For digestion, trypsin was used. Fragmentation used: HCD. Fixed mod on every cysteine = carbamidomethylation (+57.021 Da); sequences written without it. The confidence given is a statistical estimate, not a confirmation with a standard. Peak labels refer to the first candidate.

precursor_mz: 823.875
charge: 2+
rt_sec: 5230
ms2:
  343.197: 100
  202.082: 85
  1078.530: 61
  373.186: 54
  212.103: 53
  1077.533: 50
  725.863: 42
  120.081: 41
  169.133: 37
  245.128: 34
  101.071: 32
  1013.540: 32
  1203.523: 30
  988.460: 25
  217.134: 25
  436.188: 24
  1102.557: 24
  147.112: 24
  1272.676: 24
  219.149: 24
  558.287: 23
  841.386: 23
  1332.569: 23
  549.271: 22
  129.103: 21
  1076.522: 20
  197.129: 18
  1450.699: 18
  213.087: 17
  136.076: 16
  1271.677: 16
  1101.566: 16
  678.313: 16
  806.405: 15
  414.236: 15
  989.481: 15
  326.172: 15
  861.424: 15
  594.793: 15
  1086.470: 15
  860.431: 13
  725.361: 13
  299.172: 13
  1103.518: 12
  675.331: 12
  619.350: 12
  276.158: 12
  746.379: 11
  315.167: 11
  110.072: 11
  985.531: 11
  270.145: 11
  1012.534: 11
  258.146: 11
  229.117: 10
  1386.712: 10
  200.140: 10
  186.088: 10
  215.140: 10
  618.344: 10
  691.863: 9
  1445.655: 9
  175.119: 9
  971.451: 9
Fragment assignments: immonium F = 120.081, y1-H2O = 129.103, immonium Y = 136.076, y1 = 147.112, b2 = 202.082, y2-H2O = 258.146, y2 = 276.158, b3 = 315.167, y3 = 436.188, y4 = 549.271, y5 = 678.313, y6 = 841.386, y7 = 988.460, y9 = 1203.523, y10 = 1332.569, y11 = 1445.655
Peptide call: SNIETNFYELCEK
Conf.: 0.99
Calculated monoisotopic mass: 1645.7294 Da
Bond coverage: 10 of 12
Measured neutral mass: 1645.735 Da
Residues the ladder does not order: S1-N2, T5-N6